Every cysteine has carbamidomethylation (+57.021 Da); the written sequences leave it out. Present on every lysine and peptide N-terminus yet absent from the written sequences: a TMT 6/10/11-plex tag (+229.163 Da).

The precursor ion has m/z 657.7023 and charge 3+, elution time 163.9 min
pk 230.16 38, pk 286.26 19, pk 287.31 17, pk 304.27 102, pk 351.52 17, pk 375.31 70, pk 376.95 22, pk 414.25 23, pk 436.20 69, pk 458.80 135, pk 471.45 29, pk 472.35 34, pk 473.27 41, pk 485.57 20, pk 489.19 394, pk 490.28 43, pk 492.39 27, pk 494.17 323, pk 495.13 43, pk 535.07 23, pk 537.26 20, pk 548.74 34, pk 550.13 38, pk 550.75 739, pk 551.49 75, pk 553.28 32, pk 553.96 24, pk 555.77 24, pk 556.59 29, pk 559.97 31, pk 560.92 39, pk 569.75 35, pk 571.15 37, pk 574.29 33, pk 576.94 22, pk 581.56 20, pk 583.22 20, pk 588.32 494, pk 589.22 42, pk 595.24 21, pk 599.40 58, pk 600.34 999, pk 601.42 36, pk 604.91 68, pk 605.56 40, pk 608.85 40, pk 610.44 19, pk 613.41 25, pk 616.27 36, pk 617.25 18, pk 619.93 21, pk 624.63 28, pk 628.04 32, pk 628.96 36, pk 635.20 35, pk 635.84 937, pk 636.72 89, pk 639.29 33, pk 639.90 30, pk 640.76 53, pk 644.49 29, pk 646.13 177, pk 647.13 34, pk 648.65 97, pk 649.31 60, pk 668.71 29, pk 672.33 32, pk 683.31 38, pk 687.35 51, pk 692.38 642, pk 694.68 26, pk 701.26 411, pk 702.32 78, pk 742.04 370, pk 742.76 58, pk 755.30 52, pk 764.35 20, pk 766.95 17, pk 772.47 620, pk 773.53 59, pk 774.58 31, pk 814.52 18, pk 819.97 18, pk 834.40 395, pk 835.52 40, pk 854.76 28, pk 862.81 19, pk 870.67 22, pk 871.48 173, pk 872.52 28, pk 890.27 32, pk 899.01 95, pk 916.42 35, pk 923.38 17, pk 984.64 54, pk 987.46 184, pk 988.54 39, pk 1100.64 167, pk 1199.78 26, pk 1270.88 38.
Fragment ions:
304.27  y2
375.31  y3
489.19  y4
588.32  y5
701.26  y6
772.47  y7
871.48  y8
984.64  y9
574.29  b3
687.35  b4
916.42  b6
458.80  b6^2
987.46  b7
1100.64  b8
550.75  b8^2
1199.78  b9
600.34  b9^2
635.84  b10^2
692.38  b11^2
742.04  b12^2
834.40  b14^2
899.01  b15^2
490.28  y4 13C
589.22  y5 13C
702.32  y6 13C
773.53  y7 13C
872.52  y8 13C
988.54  b7 13C
Peptide: MNVLNDALVAIVNAER (very strong)
Precursor mass error: +1.5 ppm | Bonds covered: 12 of 15 | Organism: Paratrimastix pyriformis | Observed mass: 1970.085 Da | Residues the ladder does not order: M1-V3, N5-D6

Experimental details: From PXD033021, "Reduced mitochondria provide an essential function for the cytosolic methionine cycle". The sample derives from Paratrimastix pyriformis. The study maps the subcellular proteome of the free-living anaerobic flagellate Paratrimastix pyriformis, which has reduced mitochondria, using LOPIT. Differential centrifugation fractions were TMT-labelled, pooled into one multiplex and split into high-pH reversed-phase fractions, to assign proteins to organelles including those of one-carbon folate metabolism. Conditions of this sample: material: cells; tmt channels: differential centrifugation subcellular fractions (LOPIT). The protease here was trypsin. Recorded with CID fragmentation (instrument: Orbitrap Fusion). Fragment tolerance: 0.5 m/z.